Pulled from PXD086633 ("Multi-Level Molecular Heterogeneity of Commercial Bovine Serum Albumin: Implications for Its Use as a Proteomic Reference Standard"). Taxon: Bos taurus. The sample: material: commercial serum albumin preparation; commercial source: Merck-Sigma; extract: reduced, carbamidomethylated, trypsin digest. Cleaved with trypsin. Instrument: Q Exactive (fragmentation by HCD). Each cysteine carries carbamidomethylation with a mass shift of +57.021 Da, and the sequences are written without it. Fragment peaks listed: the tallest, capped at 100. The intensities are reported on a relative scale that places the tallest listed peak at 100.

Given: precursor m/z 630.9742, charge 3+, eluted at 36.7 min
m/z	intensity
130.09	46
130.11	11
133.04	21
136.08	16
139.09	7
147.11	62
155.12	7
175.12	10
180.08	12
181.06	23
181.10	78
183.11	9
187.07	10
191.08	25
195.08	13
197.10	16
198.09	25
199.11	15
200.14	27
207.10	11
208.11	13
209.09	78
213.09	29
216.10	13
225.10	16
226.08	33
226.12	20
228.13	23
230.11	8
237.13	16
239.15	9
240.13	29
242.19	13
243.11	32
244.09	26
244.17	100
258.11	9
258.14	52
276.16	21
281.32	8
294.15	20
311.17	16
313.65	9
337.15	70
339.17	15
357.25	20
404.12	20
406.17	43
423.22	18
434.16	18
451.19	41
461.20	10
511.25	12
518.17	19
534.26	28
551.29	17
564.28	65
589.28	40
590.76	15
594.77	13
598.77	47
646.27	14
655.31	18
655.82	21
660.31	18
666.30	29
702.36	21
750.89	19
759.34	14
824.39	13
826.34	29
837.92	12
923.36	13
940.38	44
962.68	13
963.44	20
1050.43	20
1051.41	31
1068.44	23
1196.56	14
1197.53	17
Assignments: 147.11: y1; 276.16: y2; 423.22: y3; 551.29: y4; 666.30: y5; 826.34: y6; 940.38: y7; 1068.44: y8; 1196.56: y9; 598.77: y9++; 655.31: y10++; 130.09: y1-NH3; 258.14: y2-H2O; 534.26: y4-NH3; 923.36: y7-NH3; 1050.43: y8-H2O; 1051.41: y8-NH3; 824.39: y13-NH3++; 209.09: b2-H2O; 337.15: b3-H2O; 451.19: b4-H2O; 564.28: b5-H2O; 199.11: a2; 200.14: internal NL-CO; 216.10: internal DQ-CO; 226.12: internal PQ; 228.13: internal NL; 242.19: internal IK; 243.11: internal QN; 244.09: internal DQ; 404.12: internal CDQ; 518.17: internal QNCD; 133.04: immonium C(cam)
Candidate: EPQNLIKQNCDQFEK, probability 99%
Calculated mass: 1889.8942 Da; Error: +3.5 ppm; Explained intensity: 52%; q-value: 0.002; Protein's organism: Bos taurus